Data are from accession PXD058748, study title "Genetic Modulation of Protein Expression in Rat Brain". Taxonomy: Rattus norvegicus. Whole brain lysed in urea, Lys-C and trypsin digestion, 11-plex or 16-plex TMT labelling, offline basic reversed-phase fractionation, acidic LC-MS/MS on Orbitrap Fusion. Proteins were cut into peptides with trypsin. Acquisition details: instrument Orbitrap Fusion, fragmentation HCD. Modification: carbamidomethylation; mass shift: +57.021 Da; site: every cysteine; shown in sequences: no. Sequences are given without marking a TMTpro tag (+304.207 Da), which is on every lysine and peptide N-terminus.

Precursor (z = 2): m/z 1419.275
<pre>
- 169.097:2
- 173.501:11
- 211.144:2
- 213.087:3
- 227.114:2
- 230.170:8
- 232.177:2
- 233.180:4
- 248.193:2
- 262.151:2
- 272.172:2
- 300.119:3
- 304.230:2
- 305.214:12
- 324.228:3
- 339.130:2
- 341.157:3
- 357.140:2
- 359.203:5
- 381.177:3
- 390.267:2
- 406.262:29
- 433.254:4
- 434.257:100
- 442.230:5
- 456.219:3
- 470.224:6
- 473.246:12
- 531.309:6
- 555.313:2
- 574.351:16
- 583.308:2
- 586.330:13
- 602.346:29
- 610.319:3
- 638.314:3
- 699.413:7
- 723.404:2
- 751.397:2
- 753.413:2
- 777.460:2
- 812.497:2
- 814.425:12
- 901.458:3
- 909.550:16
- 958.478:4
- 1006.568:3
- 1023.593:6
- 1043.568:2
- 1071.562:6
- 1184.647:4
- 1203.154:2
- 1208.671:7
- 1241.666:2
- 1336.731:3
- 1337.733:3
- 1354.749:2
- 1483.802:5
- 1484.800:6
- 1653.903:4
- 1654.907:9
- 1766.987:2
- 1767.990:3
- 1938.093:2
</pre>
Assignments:
- 272.172: y2
- 359.203: y3
- 473.246: y4
- 586.330: y5
- 812.497: y7
- 909.550: y8
- 1023.593: y9
- 1208.671: y11
- 1336.731: y12
- 1483.802: y13
- 1653.903: y15
- 1766.987: y16
- 434.257: b1
- 531.309: b2
- 602.346: b3
- 814.425: b5
- 901.458: b6
- 958.478: b7
- 1071.562: b8
- 1184.647: b9
- 1241.666: b10
- 1354.749: b11
- 456.219: y4-NH3
- 1006.568: y9-NH3
- 406.262: a1
- 574.351: a3
- 1043.568: a8
- 169.097: int. PA
- 211.144: int. PL
- 213.087: int. PD
- 300.119: int. PDS
- 324.228: int. PLL
- 357.140: int. PDSG
- 381.177: int. PAPD
- 470.224: int. PDSGL
- 583.308: int. PDSGLL
- 305.214: intact tag
- 1337.733: y12 isotope
- 1484.800: y13 isotope
- 1767.990: y16 isotope
Proposed peptide: EPAPDSGLLGLFQGQNPLLLNSRP [firm]
Mods: only the fixed ones
Chemical formula: C121[13C]7H206N32[15N]2O38
Intensity explained: 81%
Precursor neutral mass: 2836.535 Da
Order not shown by the fragments: P4-D5, G14-Q15, R23-P24